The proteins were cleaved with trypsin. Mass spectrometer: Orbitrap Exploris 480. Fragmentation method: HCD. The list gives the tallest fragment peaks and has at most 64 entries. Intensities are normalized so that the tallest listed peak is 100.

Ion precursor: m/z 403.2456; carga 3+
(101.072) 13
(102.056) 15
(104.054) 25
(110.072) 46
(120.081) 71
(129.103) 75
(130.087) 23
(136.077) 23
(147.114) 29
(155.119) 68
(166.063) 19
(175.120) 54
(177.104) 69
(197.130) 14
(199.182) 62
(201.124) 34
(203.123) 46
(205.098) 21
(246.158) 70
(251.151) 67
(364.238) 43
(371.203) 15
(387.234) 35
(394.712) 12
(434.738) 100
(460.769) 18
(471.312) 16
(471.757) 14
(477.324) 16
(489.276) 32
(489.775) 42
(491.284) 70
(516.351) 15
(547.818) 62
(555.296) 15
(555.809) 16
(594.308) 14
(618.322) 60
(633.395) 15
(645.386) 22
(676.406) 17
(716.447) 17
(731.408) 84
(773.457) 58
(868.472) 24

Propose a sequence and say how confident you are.
IILHLKEDAR (prob. 99%)

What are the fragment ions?
175.120 (y1), 246.158 (y2), 618.322 (y5), 731.408 (y6), 868.472 (y7), 434.738 (y7++), 491.284 (y8++), 547.818 (y9++), 477.324 (b4), 199.182 (a2), 364.238 (int(ILH)), 102.056 (imm. E), 110.072 (imm. H)

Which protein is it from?
Chaperone protein HtpG (htpG, A0A8S0XBU3), residues 175 to 184.

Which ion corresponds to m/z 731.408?
m/z 731.408 is identified as y6, representing the last 6 residues (LKEDAR), charge 1+.

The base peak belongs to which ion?
The peak at m/z 434.738 is assigned to y7++, which represents the last 7 residues (HLKEDAR), charge 2+.